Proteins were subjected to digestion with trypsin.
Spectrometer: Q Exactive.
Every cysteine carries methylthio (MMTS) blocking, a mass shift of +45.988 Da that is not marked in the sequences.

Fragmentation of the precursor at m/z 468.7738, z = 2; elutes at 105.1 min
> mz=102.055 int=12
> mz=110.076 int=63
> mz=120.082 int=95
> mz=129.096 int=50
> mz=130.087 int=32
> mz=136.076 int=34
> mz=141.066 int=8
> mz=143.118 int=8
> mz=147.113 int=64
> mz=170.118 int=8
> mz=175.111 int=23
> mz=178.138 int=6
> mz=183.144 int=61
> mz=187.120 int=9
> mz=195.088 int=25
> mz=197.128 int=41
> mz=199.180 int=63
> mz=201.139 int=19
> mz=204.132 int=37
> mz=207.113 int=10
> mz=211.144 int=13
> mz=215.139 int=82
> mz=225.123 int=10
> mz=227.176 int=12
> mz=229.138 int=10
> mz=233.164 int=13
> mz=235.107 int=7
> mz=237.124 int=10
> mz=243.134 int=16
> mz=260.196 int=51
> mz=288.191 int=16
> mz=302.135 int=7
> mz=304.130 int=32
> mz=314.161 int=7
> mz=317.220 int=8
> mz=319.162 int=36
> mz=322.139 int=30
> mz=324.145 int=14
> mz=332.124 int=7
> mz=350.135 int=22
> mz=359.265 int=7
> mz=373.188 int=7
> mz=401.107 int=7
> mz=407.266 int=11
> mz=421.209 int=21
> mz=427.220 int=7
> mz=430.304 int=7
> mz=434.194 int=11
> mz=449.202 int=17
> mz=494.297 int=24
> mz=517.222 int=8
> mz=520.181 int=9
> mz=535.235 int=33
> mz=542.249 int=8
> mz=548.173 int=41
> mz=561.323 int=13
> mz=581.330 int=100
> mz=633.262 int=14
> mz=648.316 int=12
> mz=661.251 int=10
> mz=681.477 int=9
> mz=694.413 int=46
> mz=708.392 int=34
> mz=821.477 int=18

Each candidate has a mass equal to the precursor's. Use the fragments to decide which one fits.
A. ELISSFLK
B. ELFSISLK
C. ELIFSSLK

A fits best.

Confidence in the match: confident
Annotation: 102.055 (a1); 120.082 (F immonium); 130.087 (y1-NH3); 147.113 (y1); 215.139 (a2); 225.123 (b2-H2O); 243.134 (b2); 260.196 (y2); 304.130 (int(SSF-H2O)); 322.139 (int(SSF)); 407.266 (y3); 494.297 (y4); 581.330 (y5); 694.413 (y6)
Likely co-fragmented peptide: ILFSDVIK/2 at m/z 467.78, with 227.176 (b2); 359.265 (y3); 561.323 (y5); 708.392 (y6); 821.477 (y7)